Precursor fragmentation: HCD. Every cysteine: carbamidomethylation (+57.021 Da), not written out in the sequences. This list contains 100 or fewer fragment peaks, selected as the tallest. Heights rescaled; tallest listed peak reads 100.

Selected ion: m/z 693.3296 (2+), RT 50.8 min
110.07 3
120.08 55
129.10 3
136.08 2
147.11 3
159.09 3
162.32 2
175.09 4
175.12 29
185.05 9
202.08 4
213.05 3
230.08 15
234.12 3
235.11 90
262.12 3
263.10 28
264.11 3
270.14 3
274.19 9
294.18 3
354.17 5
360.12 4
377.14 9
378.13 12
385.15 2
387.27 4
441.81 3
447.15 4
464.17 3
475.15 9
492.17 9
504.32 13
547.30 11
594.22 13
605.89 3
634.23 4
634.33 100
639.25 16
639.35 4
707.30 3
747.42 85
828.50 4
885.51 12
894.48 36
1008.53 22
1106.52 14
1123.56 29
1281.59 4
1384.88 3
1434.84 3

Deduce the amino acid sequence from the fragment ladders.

The neutral mass calculated from the precursor m/z 693.3296 and charge 2+ is 1384.645 Da.

y ladder as read from the C-terminus, with water plus a proton (19.018) as the base:
y1 175.12: +156.10 = R
y2 274.19: +99.07 = V
y3 387.27: +113.08 = L/I
y4 547.30: +160.03 = C(+57.02)
y5 634.33: +87.03 = S
y6 747.42: +113.09 = L/I
y7 894.48: +147.06 = F
y8 1008.53: +114.05 = N
y9 1123.56: +115.03 = D
Difference between MH+ and the last y ion: 262.09 = tentatively D + F, or M + M, order unknown

Series: b; read from: N-terminus; start: a proton (1.007):
b2 263.10: +262.09 = tentatively D + F, or M + M, order unknown
b3 378.13: +115.03 = D
b4 492.17: +114.04 = N
b5 639.25: +147.08 = F

Result: [262.09 Da]DNFLSCLVR, incomplete where a mass is shown. I and L are not distinguished.

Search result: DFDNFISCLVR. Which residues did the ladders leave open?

The gap of 262.09 is DF, calculated 262.095.
Whole peptide: calculated 1384.645 Da, measured 1384.645.

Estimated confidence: 0.99
Fragment assignments: immonium F = 120.08, y1+ = 175.12, int DN-CO = 202.08, int DN = 230.08, int NF-CO = 234.12, a2+ = 235.11, int NF = 262.12, b2+ = 263.10, y2+ = 274.19, b3-H2O+ = 360.12, int FDN = 377.14, b3+ = 378.13, y3+ = 387.27, a4+ = 464.17, b4-NH3+ = 475.15, b4+ = 492.17, y4+ = 547.30, y5+ = 634.33, b5+ = 639.25, y6+ = 747.42, y7+ = 894.48, y8+ = 1008.53, y9-NH3+ = 1106.52, y9+ = 1123.56